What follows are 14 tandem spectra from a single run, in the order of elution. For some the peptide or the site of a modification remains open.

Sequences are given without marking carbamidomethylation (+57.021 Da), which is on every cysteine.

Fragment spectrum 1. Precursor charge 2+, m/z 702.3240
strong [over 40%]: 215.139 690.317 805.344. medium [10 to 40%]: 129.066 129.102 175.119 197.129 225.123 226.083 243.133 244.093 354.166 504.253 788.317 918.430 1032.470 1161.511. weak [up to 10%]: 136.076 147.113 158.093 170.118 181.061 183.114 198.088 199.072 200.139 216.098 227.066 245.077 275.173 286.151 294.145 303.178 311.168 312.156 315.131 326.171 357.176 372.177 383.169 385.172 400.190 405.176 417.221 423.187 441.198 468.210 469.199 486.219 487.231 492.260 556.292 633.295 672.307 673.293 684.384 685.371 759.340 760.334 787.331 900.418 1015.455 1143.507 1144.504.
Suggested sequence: EIENIN[Deamidated]GESNQR
Posterior probability: 99%
Next best: none
Annotated peaks:
* 805.344 = y7
* 215.139 = a2
* 690.317 = y6
* 244.093 = int. EN
* 504.253 = y4
* 225.123 = b2-H2O
* 226.083 = int. EN-H2O
* 175.119 = y1
* 788.317 = y7-NH3
* 918.430 = y8
* 243.133 = b2
* 1032.470 = y9
* 1161.511 = y10
* 354.166 = b3-H2O
* 787.331 = y7-H2O
* 633.295 = y5
* 372.177 = b3
* 303.178 = y2
* 357.176 = int. IEN
* 417.221 = y3
* 216.098 = int. EN-CO
* 286.151 = y2-NH3
* 673.293 = y6-NH3
* 400.190 = y3-NH3
* 486.219 = b4
* 158.093 = y1-NH3
* 468.210 = b4-H2O
* 487.231 = y4-NH3
* 900.418 = y8-H2O
* 672.307 = y6-H2O
* 1143.507 = y10-H2O

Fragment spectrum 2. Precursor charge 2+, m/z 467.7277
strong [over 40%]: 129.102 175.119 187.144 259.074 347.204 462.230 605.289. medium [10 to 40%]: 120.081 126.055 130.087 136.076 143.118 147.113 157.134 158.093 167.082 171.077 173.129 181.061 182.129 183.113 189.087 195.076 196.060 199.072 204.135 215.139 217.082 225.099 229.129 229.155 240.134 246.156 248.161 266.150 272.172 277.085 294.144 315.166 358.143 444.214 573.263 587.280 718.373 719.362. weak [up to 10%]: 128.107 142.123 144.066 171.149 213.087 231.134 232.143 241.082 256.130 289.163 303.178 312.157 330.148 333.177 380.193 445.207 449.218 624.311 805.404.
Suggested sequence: ESIE[Methyl]DTAR
Posterior probability: 90%
Next best: none
Annotated peaks:
* 605.289 = y5
* 347.204 = y3
* 462.230 = y4
* 175.119 = y1
* 199.072 = b2-H2O
* 718.373 = y6
* 158.093 = y1-NH3
* 189.087 = a2
* 246.156 = y2
* 294.144 = y5-H2O++
* 217.082 = b2
* 229.129 = y2-NH3
* 587.280 = y5-H2O
* 805.404 = y7
* 312.157 = b3-H2O
* 445.207 = y4-NH3

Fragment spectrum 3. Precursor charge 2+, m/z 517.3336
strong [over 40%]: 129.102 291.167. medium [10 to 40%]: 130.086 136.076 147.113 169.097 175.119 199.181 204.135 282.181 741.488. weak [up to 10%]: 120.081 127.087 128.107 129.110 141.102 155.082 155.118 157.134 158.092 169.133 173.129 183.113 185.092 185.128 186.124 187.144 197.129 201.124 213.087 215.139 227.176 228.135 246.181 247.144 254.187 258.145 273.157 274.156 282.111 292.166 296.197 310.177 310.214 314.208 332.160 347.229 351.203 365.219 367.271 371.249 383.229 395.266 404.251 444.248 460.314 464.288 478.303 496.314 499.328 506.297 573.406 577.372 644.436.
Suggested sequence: KYPAIITVK isolated at M+1
Posterior probability: 90%
Next best: none
Annotated peaks:
* 129.102 = y1-H2O
* 147.113 = y1
* 282.181 = int. PAI
* 136.076 = Imm-Y
* 130.086 = y1-NH3
* 741.488 = y7
* 347.229 = y3
* 395.266 = int. PAII
* 460.314 = y4
* 274.156 = b2-H2O
* 496.314 = int. PAIIT
* 246.181 = y2
* 644.436 = y6
* 371.249 = y7++
* 292.166 = b2
* 332.160 = int. YPA
* 314.208 = y6-NH3++

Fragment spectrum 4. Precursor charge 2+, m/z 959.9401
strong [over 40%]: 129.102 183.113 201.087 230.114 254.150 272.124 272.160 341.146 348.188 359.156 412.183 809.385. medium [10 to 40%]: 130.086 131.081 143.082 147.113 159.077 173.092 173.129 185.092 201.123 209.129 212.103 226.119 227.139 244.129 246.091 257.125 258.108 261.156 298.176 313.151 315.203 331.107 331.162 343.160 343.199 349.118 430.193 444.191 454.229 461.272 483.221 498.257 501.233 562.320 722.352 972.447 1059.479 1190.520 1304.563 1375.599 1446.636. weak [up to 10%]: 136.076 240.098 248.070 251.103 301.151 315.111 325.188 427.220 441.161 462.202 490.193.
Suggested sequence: ISAAEAANMSYSCTISNK isolated at M+1
Posterior probability: 99%
Next best: none
Annotated peaks:
* 348.188 = y3
* 254.150 = b3-H2O
* 272.124 = int. AAE
* 183.113 = b2-H2O
* 201.087 = int. AE
* 230.114 = int. SAA
* 129.102 = y1-H2O
* 359.156 = int. SAAE
* 272.160 = b3
* 809.385 = y7
* 1059.479 = y9
* 261.156 = y2
* 143.082 = int. AA
* 461.272 = y4
* 159.077 = int. SA
* 562.320 = y5
* 147.113 = y1
* 201.123 = b2
* 343.160 = int. AAEA
* 722.352 = y6
* 972.447 = y8
* 331.162 = y3-NH3
* 1304.563 = y11
* 343.199 = b4
* 212.103 = int. SAA-H2O
* 1190.520 = y10
* 1375.599 = y12
* 173.129 = a2
* 331.107 = int. SCT-H2O
* 349.118 = int. SCT
* 244.129 = y2-NH3
* 315.203 = a4
* 1446.636 = y13
* 131.081 = int. SA-CO
* 130.086 = y1-NH3
* 257.125 = int. AAN
* 246.091 = int. NM
* 173.092 = int. AE-CO
* 454.229 = b5-H2O
* 325.188 = b4-H2O
* 462.202 = int. SCTI
* 136.076 = Imm-Y
* 248.070 = int. SC
* 251.103 = int. SY

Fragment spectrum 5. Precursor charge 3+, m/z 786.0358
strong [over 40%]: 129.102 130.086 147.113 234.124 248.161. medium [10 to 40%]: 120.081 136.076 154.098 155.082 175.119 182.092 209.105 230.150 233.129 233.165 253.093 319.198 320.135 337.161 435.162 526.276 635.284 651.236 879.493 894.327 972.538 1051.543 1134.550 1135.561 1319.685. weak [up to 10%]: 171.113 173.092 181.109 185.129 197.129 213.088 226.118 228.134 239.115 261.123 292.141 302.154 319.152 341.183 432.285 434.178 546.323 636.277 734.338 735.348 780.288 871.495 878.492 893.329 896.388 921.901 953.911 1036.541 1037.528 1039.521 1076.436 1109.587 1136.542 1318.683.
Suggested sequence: QAHDTDENLSAHTM[Oxidation]LENLATK isolated at M+1
Posterior probability: 90%
Next best: none
Annotated peaks:
* 129.102 = y1-H2O
* 147.113 = y1
* 248.161 = y2
* 130.086 = y1-NH3
* 435.162 = b4-NH3
* 182.092 = b2-H2O
* 319.198 = y3
* 894.327 = b8-NH3
* 320.135 = b3-NH3
* 230.150 = y2-H2O
* 972.538 = y9-CH4SO
* 337.161 = b3
* 651.236 = b6-NH3
* 871.495 = y8-CH4SO
* 319.152 = b3-H2O
* 953.911 = b17-NH3++
* 893.329 = b8-H2O
* 1036.541 = y9
* 432.285 = y4
* 546.323 = y5
* 896.388 = b16-H2O++
* 434.178 = b4-H2O
* 780.288 = b7-NH3

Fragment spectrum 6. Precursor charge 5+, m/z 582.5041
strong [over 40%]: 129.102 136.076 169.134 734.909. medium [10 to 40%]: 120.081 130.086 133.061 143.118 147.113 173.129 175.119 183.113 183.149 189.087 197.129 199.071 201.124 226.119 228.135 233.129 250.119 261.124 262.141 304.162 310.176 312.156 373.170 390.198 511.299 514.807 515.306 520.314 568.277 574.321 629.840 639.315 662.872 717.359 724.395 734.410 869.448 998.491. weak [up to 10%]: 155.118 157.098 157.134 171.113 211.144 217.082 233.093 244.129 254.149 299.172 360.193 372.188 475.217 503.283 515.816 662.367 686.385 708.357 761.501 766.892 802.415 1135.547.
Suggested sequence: LSEPVYDKTSIAAVGVAAHETGHAIQDK isolated at M+1
Posterior probability: 90%
Next best: none
Annotated peaks:
* 129.102 = y1-H2O
* 136.076 = Imm-Y
* 173.129 = a2
* 147.113 = y1
* 183.113 = b2-H2O
* 717.359 = y14++
* 201.124 = b2
* 130.086 = y1-NH3
* 568.277 = y10++
* 639.315 = y12++
* 228.135 = int. AVG
* 373.170 = y3-NH3
* 262.141 = y2
* 869.448 = y8
* 998.491 = y9
* 574.321 = y5
* 390.198 = y3
* 312.156 = b3-H2O
* 372.188 = y3-H2O
* 1135.547 = y10
* 708.357 = y14-H2O++
* 503.283 = y4
* 475.217 = int. PVYD
* 802.415 = y16++
* 299.172 = int. AAVG
* 244.129 = y2-H2O
* 360.193 = int. PVY
* 766.892 = y15++

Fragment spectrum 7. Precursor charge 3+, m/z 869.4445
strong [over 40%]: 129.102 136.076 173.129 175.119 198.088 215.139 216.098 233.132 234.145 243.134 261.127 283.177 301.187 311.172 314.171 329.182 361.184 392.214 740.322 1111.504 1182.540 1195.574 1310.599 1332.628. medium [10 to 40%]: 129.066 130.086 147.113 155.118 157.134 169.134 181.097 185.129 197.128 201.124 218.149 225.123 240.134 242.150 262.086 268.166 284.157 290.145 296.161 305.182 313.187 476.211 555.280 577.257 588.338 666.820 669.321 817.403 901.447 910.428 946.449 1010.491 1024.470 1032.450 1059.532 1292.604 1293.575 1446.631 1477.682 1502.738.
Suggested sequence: AGSIINM[Oxidation]TSIVGLHGQGGQVNYSASK isolated at M+1
Posterior probability: 98%
Next best: none
Annotated peaks:
* 311.172 = b4-H2O
* 136.076 = Imm-Y
* 216.098 = b3
* 129.102 = y1-H2O
* 301.187 = a4
* 1195.574 = y12
* 329.182 = b4
* 234.145 = y2
* 198.088 = b3-H2O
* 392.214 = y4
* 1332.628 = y13
* 147.113 = y1
* 669.321 = y6
* 305.182 = y3
* 1010.491 = y10
* 1502.738 = y15
* 666.820 = y13++
* 130.086 = y1-NH3
* 555.280 = y5
* 129.066 = b2

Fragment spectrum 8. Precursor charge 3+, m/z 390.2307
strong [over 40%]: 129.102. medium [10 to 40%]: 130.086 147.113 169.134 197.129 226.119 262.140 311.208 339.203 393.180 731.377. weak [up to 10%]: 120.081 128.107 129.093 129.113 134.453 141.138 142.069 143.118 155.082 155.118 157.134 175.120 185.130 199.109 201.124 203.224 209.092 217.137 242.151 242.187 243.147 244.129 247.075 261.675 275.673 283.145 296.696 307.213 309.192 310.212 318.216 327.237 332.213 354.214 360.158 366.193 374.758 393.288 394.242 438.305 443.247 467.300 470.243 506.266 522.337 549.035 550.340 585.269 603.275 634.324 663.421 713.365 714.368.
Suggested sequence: [Delta:H(2)C(2)]-IGLKPGAIMDK
Posterior probability: 85%
Next best: none
Annotated peaks:
* 129.102 = y1-H2O
* 197.129 = b2
* 169.134 = a2
* 226.119 = int. PGA
* 130.086 = y1-NH3
* 731.377 = y7
* 147.113 = y1
* 393.180 = y3
* 339.203 = int. PGAI
* 262.140 = y2
* 585.269 = int. PGAIMD
* 663.421 = b7
* 155.082 = int. PG
* 354.214 = int. KPGA
* 634.324 = y6
* 366.193 = y7++
* 506.266 = y4
* 242.151 = int. GAI
* 310.212 = b3
* 713.365 = y7-H2O
* 157.134 = int. AI-CO
* 247.075 = int. MD
* 470.243 = int. PGAIM
* 185.130 = int. AI
* 242.187 = int. LK
* 244.129 = y2-H2O
* 332.213 = b7++
* 360.158 = int. IMD
* 438.305 = b4
* 296.696 = b6++

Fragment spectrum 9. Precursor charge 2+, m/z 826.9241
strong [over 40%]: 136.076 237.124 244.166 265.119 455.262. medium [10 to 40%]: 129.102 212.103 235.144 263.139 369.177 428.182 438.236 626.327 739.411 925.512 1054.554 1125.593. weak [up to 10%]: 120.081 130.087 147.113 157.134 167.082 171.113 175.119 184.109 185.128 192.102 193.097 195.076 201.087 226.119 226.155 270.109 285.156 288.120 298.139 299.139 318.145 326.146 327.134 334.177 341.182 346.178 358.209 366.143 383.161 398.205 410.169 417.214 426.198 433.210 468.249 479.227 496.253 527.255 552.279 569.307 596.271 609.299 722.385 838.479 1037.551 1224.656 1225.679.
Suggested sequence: TYYVAESVLGNPNPK isolated at M+1
Posterior probability: 99%
Next best: none
Annotated peaks:
* 237.124 = a2
* 265.119 = b2
* 136.076 = Imm-Y
* 455.262 = y4
* 244.166 = y2
* 428.182 = b3
* 626.327 = y6
* 212.103 = int. NP
* 739.411 = y7
* 235.144 = int. YV-CO
* 438.236 = y4-NH3
* 1125.593 = y11
* 925.512 = y9
* 263.139 = int. YV
* 129.102 = y1-H2O
* 1054.554 = y10
* 226.155 = y2-H2O
* 147.113 = y1
* 569.307 = y5
* 341.182 = y3-NH3
* 327.134 = int. YY
* 552.279 = y5-NH3
* 201.087 = int. AE
* 299.139 = int. YY-CO
* 358.209 = y3
* 1224.656 = y12
* 838.479 = y8
* 184.109 = int. NP-CO
* 285.156 = int. LGN
* 334.177 = int. YVA
* 130.087 = y1-NH3
* 171.113 = int. VA
* 527.255 = b4
* 609.299 = y6-NH3
* 270.109 = int. AES-H2O
* 410.169 = b3-H2O
* 326.146 = int. NPN
* 288.120 = int. AES
* 722.385 = y7-NH3

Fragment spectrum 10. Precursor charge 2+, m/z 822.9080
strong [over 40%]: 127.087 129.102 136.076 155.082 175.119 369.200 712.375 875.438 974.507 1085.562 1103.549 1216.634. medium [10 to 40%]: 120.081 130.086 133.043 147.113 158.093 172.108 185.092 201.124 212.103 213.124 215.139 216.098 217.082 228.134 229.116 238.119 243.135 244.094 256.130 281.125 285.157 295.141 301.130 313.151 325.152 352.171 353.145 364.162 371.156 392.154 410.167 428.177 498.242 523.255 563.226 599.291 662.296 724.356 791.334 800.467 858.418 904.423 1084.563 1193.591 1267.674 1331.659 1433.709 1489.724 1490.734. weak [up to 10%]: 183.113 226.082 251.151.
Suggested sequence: GPGTDLEVYLTEGHR isolated at M+1
Posterior probability: 99%
Next best: none
Annotated peaks:
* 875.438 = y7
* 175.119 = y1
* 974.507 = y8
* 155.082 = b2
* 1103.549 = y9
* 127.087 = a2
* 369.200 = y3
* 1216.634 = y10
* 712.375 = y6
* 136.076 = Imm-Y
* 212.103 = b3
* 371.156 = int. PGTD
* 599.291 = y5
* 1331.659 = y11
* 410.167 = b5-H2O
* 238.119 = int. PGT-H2O
* 256.130 = int. PGT
* 295.141 = b4-H2O
* 217.082 = int. TD
* 428.177 = b5
* 1490.734 = y13 M+1
* 313.151 = b4
* 1489.724 = y13
* 498.242 = y4
* 858.418 = y7-NH3
* 285.157 = a4
* 158.093 = y1-NH3
* 243.135 = int. LE
* 352.171 = y3-NH3
* 523.255 = b6-H2O
* 215.139 = int. LT

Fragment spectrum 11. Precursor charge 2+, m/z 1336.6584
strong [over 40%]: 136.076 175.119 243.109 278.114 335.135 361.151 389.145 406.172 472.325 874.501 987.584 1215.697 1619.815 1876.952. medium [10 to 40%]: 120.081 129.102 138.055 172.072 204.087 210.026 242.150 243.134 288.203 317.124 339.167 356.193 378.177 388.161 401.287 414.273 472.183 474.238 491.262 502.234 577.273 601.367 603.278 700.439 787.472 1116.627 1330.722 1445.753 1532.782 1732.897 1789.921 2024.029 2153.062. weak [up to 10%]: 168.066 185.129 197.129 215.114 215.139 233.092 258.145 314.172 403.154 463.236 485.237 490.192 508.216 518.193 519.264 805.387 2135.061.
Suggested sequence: YNGAIEFSGLSSDDVELSSVEALLR isolated at M+1
Posterior probability: 99%
Next best: none
Annotated peaks:
* 335.135 = b3
* 1619.815 = y15
* 136.076 = Imm-Y
* 243.109 = int. NGA
* 472.325 = y4
* 175.119 = y1
* 406.172 = b4
* 1215.697 = y11
* 1876.952 = y18
* 874.501 = y8
* 987.584 = y9
* 278.114 = b2
* 389.145 = b4-NH3
* 1789.921 = y17
* 1330.722 = y12
* 1532.782 = y14
* 1116.627 = y10
* 601.367 = y5
* 2024.029 = y19
* 243.134 = int. IE
* 787.472 = y7
* 356.193 = int. NGAI
* 378.177 = a4
* 288.203 = y2
* 2153.062 = y20
* 1445.753 = y13
* 388.161 = b4-H2O
* 401.287 = y3
* 172.072 = int. NG
* 242.150 = int. GAI
* 1732.897 = y16
* 120.081 = Imm-F
* 700.439 = y6
* 317.124 = b3-H2O
* 502.234 = b5-NH3
* 185.129 = int. AI
* 314.172 = int. AIE
* 2135.061 = y20-H2O
* 215.139 = int. IE-CO
* 258.145 = int. SGL

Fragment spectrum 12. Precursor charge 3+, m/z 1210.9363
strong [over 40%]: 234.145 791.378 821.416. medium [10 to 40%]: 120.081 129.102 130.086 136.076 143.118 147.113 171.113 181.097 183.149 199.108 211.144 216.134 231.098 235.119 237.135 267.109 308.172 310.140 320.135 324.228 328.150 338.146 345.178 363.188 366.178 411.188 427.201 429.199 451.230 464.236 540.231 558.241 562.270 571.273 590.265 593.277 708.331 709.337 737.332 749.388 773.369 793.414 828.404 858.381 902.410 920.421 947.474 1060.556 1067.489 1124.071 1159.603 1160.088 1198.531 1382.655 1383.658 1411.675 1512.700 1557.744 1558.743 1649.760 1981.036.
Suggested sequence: GLIDDGIHPPTMYFPLIVHEALMFEPTETESK isolated at M+3
Posterior probability: 90%
Next best: none
Annotated peaks:
* 791.378 = y7
* 234.145 = y2
* 821.416 = b8
* 464.236 = y4
* 211.144 = int. PL
* 120.081 = Imm-F
* 267.109 = int. HE
* 129.102 = y1-H2O
* 183.149 = int. PL-CO
* 737.332 = int. PPTMYF
* 1558.743 = b14 M+1
* 345.178 = y3-H2O
* 1067.489 = y9
* 1198.531 = y10
* 136.076 = Imm-Y
* 237.135 = int. VH
* 773.369 = y7-H2O
* 310.140 = int. EPT-H2O
* 147.113 = y1
* 328.150 = int. EPT
* 571.273 = b6
* 338.146 = int. HEA
* 590.265 = int. PPTMY
* 1383.658 = y12 M+1
* 171.113 = b2
* 324.228 = int. PLI
* 199.108 = int. PT
* 920.421 = y8
* 1382.655 = y12
* 1557.744 = b14
* 366.178 = int. VHE
* 320.135 = int. HEA-H2O
* 558.241 = int. PTETE
* 427.201 = int. PPTM
* 593.277 = y5
* 181.097 = int. PT-H2O
* 216.134 = y2-H2O
* 231.098 = int. TE
* 451.230 = int. HEAL
* 130.086 = y1-NH3
* 235.119 = int. HP
* 902.410 = y8-H2O
* 363.188 = y3
* 308.172 = int. GIH
* 429.199 = int. PTET
* 143.118 = a2

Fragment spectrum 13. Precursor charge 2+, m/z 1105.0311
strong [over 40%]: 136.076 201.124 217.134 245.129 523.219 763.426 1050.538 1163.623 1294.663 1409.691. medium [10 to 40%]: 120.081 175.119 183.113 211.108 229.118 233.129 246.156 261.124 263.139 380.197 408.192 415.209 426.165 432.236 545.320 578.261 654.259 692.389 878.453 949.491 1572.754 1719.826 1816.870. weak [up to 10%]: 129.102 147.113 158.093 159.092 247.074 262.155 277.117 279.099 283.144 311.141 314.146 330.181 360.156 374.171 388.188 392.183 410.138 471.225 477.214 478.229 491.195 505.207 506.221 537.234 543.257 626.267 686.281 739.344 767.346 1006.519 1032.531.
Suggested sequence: EVYPFYDMITADAFLWAR isolated at M+1
Posterior probability: 99%
Next best: none
Annotated peaks:
* 217.134 = int. PF-CO
* 136.076 = Imm-Y
* 763.426 = y6
* 1050.538 = y9
* 245.129 = int. PF
* 523.219 = int. PFYD
* 201.124 = a2
* 1294.663 = y11
* 1409.691 = y12
* 1163.623 = y10
* 229.118 = b2
* 120.081 = Imm-F
* 1572.754 = y13
* 175.119 = y1
* 408.192 = int. YPF
* 1816.870 = y15
* 949.491 = y8
* 878.453 = y7
* 654.259 = int. PFYDM
* 261.124 = int. YP
* 432.236 = y3
* 426.165 = int. FYD
* 246.156 = y2
* 263.139 = int. VY
* 545.320 = y4
* 1719.826 = y14
* 233.129 = int. YP-CO
* 211.108 = b2-H2O
* 692.389 = y5
* 415.209 = y3-NH3
* 159.092 = Imm-W
* 283.144 = int. FY-CO
* 374.171 = b3-H2O
* 279.099 = int. YD
* 767.346 = int. PFYDMI
* 410.138 = int. YDM
* 360.156 = int. DMI
* 392.183 = b3
* 247.074 = int. DM
* 471.225 = b4-H2O
* 158.093 = y1-NH3
* 311.141 = int. FY
* 1032.531 = y9-H2O

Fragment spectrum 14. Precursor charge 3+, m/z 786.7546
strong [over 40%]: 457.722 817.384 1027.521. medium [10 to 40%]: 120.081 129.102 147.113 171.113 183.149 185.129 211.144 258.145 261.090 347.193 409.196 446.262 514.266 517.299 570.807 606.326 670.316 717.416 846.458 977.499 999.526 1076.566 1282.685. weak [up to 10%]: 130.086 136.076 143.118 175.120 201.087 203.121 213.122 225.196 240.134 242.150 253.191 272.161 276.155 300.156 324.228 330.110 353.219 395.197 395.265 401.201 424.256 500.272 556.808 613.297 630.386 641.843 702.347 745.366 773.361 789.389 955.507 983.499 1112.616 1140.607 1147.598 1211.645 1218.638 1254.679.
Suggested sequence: [Delta:H(2)C(2)]-TAREEGFPLIAAVMESIAVAEK
Posterior probability: 80%
Next best: none
Annotated peaks:
* 1027.521 = b9
* 817.384 = b7
* 457.722 = b8++
* 347.193 = y3
* 570.807 = b10++
* 514.266 = b9++
* 977.499 = y9
* 446.262 = y4
* 120.081 = Imm-F
* 846.458 = y8
* 606.326 = b11++
* 517.299 = y5
* 717.416 = y7
* 147.113 = y1
* 999.526 = a9
* 211.144 = int. PL
* 1282.685 = b12
* 183.149 = int. PL-CO
* 670.316 = b6
* 129.102 = y1-H2O
* 185.129 = int. IA
* 1076.566 = y10
* 409.196 = b7++
* 261.090 = int. ME
* 258.145 = y2-H2O
* 171.113 = a2
* 500.272 = y5-NH3
* 276.155 = y2
* 1140.607 = b10
* 242.150 = int. AAV
* 789.389 = a7
* 1147.598 = y11
* 1211.645 = b11
* 130.086 = y1-NH3
* 641.843 = b12++
* 272.161 = int. SIA
* 630.386 = y6
* 1218.638 = y12
* 613.297 = b5
* 324.228 = int. PLI
* 1112.616 = a10
* 1254.679 = a12
* 395.265 = int. PLIA
* 401.201 = int. ESIA
* 201.087 = int. AE
* 300.156 = int. VAE

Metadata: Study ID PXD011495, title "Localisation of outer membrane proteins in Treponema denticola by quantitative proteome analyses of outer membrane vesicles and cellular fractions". The sample was obtained from Treponema denticola ATCC 35405. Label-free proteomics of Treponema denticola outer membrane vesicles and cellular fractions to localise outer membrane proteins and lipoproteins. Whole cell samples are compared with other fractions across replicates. Recorded for this sample: strain: ATCC 35405. The digestion used trypsin. Acquisition details: instrument Q Exactive, fragmentation HCD.